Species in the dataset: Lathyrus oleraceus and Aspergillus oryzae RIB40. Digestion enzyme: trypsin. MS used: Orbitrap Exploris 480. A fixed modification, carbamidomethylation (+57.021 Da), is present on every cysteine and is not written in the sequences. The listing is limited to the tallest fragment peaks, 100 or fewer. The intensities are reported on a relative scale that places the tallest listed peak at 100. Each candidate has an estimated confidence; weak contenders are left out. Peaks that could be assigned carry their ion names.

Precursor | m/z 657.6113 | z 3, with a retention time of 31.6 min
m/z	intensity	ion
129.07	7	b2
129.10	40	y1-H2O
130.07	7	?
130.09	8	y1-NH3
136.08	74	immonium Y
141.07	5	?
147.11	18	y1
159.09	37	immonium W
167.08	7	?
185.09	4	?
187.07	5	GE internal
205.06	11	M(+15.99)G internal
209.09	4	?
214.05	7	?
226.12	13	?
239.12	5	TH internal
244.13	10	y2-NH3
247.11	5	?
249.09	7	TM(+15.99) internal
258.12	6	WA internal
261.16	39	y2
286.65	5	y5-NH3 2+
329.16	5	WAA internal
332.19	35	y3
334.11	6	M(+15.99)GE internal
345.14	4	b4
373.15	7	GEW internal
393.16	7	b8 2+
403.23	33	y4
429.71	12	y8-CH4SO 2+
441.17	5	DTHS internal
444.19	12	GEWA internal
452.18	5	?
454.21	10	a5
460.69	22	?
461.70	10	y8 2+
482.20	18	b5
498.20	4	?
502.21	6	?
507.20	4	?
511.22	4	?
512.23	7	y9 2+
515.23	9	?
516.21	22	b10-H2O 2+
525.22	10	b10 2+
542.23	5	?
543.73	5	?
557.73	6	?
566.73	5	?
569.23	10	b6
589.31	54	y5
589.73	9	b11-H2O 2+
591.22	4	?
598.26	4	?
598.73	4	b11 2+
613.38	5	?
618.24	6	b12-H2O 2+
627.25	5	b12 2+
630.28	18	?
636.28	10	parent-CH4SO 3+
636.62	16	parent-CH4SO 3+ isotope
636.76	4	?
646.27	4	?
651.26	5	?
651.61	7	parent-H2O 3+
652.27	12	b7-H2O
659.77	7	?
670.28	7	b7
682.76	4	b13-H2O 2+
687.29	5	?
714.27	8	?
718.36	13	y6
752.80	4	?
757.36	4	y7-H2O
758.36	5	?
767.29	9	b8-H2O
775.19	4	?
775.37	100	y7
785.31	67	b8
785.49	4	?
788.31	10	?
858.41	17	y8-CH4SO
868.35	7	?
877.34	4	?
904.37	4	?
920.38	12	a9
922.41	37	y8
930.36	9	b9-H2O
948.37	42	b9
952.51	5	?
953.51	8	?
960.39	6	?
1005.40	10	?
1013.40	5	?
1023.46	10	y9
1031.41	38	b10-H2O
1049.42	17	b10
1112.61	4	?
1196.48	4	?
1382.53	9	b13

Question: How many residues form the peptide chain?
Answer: It contains 18 residues.

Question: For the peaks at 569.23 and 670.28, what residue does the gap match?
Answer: The gap amounts to 101.05; the matching residue is threonine (T) at residue mass 101.05.

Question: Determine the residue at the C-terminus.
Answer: K, that is, lysine.

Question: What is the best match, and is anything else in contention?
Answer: AGDTHSTDYTM(+15.99)GEWAANK, probability 99%

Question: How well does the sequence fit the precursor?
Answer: The expected m/z is 657.6110, making the error +0.4 ppm.

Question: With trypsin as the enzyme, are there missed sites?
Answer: Zero missed sites.

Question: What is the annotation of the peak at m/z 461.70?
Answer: The identity of the m/z 461.70 peak is y8 2+: the last 8 residues (MGEWAANK), charge 2+.